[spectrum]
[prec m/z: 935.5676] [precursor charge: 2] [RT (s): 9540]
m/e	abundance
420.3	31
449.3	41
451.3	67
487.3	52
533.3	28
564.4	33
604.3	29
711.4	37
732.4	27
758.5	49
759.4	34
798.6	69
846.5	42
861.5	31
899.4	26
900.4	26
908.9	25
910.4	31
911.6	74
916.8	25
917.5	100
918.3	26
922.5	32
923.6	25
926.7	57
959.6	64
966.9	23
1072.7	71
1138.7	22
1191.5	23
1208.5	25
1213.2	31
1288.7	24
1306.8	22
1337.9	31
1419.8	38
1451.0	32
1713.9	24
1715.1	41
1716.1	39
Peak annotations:
451.3 y1 +K(+304.21)
564.4 y2 +L
711.4 y3 +F
798.6 y4 +S
911.6 y5 +L
1138.7 y7 +NI
1337.9 y9 +AQ
1451.0 y10 +I
420.3 b1 +(+304.21)-D
533.3 b2 +I
604.3 b3 +A
732.4 b4 +Q
846.5 b5 +N
959.6 b6 +I
1072.7 b7 +L
1306.8 b9 +SF
1419.8 b10 +L
1288.7 b9-H2O
926.7 prec-H2O^2+
Best match: (+304.21)-DIAQNILSFLK(+304.21)
Certainty: 0.99
Close rivals: nothing close
Mods: a TMTpro tag on the N-terminus and a TMTpro tag on K11; Molecular formula: C74[13C]14H146N16[15N]4O23; Monoisotopic mass: 1869.1221 Da; Precursor error: -0.8 ppm; Matched intensity: 52%; Bond coverage: 10 of 10; Protein: Erythroid differentiation-related factor 1 (EDRF1, Q3B7T1); Species: Homo sapiens

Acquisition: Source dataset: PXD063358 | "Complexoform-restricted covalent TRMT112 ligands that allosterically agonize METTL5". Material from Homo sapiens was analysed. The proteins underwent trypsin digestion. Ion dissociation was performed by CID. Fragment m/z values are accurate only to about 0.5.